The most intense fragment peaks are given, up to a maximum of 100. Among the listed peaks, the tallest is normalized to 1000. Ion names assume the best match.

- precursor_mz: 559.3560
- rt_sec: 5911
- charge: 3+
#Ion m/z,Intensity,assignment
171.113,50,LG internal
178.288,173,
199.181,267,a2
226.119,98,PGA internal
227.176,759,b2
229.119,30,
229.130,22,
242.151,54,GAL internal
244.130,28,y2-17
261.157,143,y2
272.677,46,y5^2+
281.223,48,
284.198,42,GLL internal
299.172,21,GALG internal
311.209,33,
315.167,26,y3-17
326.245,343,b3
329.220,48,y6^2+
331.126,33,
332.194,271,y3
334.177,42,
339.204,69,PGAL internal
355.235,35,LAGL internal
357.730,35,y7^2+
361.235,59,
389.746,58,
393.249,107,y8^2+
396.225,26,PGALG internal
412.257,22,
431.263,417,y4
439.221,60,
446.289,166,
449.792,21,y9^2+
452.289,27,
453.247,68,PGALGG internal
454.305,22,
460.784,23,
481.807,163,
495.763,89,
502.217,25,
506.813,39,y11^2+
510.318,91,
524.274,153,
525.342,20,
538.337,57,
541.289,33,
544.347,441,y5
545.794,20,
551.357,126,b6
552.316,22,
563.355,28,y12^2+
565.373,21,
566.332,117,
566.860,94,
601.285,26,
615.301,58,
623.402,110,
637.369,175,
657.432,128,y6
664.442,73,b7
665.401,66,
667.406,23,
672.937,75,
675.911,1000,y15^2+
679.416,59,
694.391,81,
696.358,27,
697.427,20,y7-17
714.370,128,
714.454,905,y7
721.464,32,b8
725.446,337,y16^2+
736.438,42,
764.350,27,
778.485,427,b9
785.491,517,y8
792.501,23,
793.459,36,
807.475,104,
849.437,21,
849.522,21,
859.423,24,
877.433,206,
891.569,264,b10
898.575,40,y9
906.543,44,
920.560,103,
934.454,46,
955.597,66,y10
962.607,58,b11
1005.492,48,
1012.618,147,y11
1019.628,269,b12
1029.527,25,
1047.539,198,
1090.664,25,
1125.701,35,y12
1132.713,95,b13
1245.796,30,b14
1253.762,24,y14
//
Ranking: {"LLVPGALGGLAGLLVANK": 0.99}
Elemental formula: C78H138N20O20 | Monoisotopic mass: 1675.0396 Da | Share of listed intensity explained: 70% | Cleavages seen: 14 of 17 | Precursor neutral mass: 1675.046 Da | Order not fixed by the main ion series: G5-A6, N17-K18

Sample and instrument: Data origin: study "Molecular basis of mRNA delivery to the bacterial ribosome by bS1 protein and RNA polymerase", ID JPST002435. Derived from Escherichia coli. Sample details: fraction: peptide SEC fraction 8. Proteins were cut into peptides with trypsin. Recorded with HCD fragmentation (instrument: Orbitrap Fusion Lumos).